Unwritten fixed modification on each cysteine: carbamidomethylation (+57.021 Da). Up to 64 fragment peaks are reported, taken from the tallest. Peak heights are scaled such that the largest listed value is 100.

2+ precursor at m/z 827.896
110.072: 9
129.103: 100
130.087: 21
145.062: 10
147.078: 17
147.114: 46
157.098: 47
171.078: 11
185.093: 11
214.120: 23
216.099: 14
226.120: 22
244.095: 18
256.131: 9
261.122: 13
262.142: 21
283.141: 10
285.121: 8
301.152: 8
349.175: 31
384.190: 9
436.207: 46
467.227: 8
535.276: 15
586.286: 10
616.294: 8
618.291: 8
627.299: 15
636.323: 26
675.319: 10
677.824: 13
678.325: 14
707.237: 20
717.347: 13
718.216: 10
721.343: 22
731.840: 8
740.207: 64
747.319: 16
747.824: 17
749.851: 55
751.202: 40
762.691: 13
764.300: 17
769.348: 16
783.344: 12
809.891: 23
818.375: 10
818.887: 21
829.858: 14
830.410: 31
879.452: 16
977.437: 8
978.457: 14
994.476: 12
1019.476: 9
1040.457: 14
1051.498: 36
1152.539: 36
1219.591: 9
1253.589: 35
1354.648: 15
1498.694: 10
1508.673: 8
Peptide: GVGSTTTGDKDTVSSDK
Est. probability: 0.99
Other contenders: none in contention
Modified residues: none
Calculated monoisotopic mass: 1653.7693 Da
Matched intensity: 60%
Bond coverage: 14 of 16
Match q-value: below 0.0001
Organism: Candida albicans
Measured neutral mass: 1653.777 Da
Order not fixed by the main ion series: G1-V2, K10-D11
Fragment assignments: 129.10 is a2; 130.09 is y1-NH3; 145.06 is internal-GS; 147.11 is y1; 157.10 is b2; 214.12 is b3; 262.14 is y2; 283.14 is b4-H2O; 301.15 is b4; 349.18 is y3; 384.19 is b5-H2O; 436.21 is y4; 535.28 is y5; 586.29 is b7-H2O; 618.29 is y12-H2O 2+; 627.30 is y12 2+; 636.32 is y6; 677.82 is y13 2+; 678.33 is y13 2+ isotope; 721.34 is y14 2+; 749.85 is y15 2+; 818.89 is prec-H2O 2+; 879.45 is y8; 977.44 is y9-NH3; 994.48 is y9; 1019.48 is b11; 1051.50 is y10; 1152.54 is y11; 1219.59 is b13; 1253.59 is y12; 1354.65 is y13; 1498.69 is y15; 1508.67 is b16

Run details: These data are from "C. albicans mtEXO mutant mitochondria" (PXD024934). Taxonomy: Candida albicans. Recorded for this sample: material: isolated mitochondria; extract: FASP trypsin digest. The sample was digested using trypsin. Acquisition: HCD on LTQ Orbitrap Elite.